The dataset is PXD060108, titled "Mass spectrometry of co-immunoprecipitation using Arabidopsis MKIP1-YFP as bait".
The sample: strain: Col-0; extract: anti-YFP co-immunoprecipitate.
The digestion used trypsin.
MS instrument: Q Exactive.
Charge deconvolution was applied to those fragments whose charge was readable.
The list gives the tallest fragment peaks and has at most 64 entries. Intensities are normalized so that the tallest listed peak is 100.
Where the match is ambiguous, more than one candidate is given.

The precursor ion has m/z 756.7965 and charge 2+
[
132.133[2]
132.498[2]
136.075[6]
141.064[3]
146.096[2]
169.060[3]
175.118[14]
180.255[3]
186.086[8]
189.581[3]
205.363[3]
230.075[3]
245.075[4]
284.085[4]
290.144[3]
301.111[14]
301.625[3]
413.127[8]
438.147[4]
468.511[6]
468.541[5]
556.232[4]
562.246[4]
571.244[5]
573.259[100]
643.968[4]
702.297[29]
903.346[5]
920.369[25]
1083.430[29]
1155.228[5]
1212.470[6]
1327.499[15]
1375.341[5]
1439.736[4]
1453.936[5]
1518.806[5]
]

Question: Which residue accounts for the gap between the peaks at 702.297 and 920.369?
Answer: The gap is 218.072, which matches tryptophan (W) with dioxidation, residue mass 218.069.

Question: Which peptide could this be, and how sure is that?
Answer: ANDEYW[Dioxidation]EPGEDR
Reliability: 0.90

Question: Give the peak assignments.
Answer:
573.26	y5
1083.43	y8
702.30	y6
920.37	y7
1327.50	y10
301.11	b3
175.12	y1
413.13	b4-NH3
186.09	b2
136.08	imm(Y)
1212.47	y9
903.35	y7-NH3
556.23	y5-NH3
245.08	int DE
284.09	b3-NH3
290.14	y2
169.06	b2-NH3
230.08	int ND

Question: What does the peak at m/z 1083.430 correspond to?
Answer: Assignment for m/z 1083.430: y8, i.e. the last 8 residues (YWEPGEDR), charge 1+.